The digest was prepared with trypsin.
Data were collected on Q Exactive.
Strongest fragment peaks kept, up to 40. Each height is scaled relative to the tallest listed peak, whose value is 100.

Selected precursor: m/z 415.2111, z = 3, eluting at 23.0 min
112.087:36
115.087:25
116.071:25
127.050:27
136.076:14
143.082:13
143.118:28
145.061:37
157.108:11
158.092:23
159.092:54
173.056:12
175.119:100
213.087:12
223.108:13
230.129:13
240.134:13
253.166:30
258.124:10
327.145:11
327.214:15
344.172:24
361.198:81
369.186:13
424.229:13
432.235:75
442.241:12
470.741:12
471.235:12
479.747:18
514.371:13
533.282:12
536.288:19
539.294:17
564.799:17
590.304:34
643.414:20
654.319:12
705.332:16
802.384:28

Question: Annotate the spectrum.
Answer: 112.087 = immonium R-NH3 | 145.061 = a2 | 157.108 = y1-H2O | 158.092 = y1-NH3 | 159.092 = immonium W | 173.056 = b2 | 175.119 = y1 | 213.087 = internal PD | 230.129 = internal AW-CO | 258.124 = internal AW | 327.214 = internal GLR | 344.172 = y2-NH3 | 361.198 = y2 | 369.186 = internal RPD | 424.229 = b4-H2O | 432.235 = y3 | 442.241 = b4 | 470.741 = y8-H2O++ | 471.235 = y8-NH3++ | 479.747 = y8++ | 533.282 = y4 | 536.288 = y9++ | 539.294 = b5 | 564.799 = y10++ | 590.304 = y5 | 654.319 = b6 | 705.332 = y6 | 802.384 = y7

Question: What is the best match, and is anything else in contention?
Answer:
* DGLRPDGTAWR - confident, 99%

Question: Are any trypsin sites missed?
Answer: Zero.

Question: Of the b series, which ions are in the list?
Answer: b2, b4, b5 and b6.

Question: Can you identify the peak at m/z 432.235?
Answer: Ion y3 is the peak at m/z 432.235: the last 3 residues (AWR), charge 1+.